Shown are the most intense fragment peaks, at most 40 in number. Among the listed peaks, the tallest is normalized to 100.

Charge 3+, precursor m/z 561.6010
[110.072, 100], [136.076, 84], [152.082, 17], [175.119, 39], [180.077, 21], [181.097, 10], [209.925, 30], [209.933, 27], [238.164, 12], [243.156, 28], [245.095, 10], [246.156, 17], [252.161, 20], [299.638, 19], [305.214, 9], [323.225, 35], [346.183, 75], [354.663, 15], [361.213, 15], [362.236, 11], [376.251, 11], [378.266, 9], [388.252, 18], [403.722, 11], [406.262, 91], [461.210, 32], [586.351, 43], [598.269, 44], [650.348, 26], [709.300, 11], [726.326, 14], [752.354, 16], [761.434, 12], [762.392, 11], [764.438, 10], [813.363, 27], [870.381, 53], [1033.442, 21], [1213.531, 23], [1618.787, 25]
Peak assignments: {"175.119": "y1+", "346.183": "y3+", "461.210": "y4+", "598.269": "y5+", "299.638": "y5++", "726.326": "y6+", "813.363": "y7+", "870.381": "y8+", "1033.442": "y9+", "406.262": "b1+", "650.348": "b3+", "709.300": "y6-NH3+", "354.663": "y6-H2O++", "1213.531": "y11-CH4SO+", "586.351": "b3-CH4SO+", "378.266": "a1+", "245.095": "internal PM[+15.9949]", "110.072": "immonium H", "136.076": "immonium Y", "305.214": "intact tag"}
Hits: {"[+304.2071]-TPM[+15.9949]YGSQHDGNR": 0.99}
Mods: a TMTpro tag on the N-terminus and oxidation on M3
Theoretical neutral mass: 1681.7803 Da
Matched intensity: 68%
Protein: Transcription elongation factor SPT5 (SUPT5H, A0A9F2W8U4)
Neutral mass: 1681.781 Da
Order not shown by the fragments: P2-M3, G10-N11

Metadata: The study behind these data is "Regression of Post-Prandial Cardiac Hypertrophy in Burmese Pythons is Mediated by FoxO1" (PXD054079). The biological material was derived from Python bivittatus. Sample conditions: material: heart ventricle tissue; mixed: pooled feeding timepoints (TMT multiplex). Protease: trypsin. Mass spectrometer: Q Exactive HF-X. Fragments with a clear isotope pattern were recalculated as singly charged ions.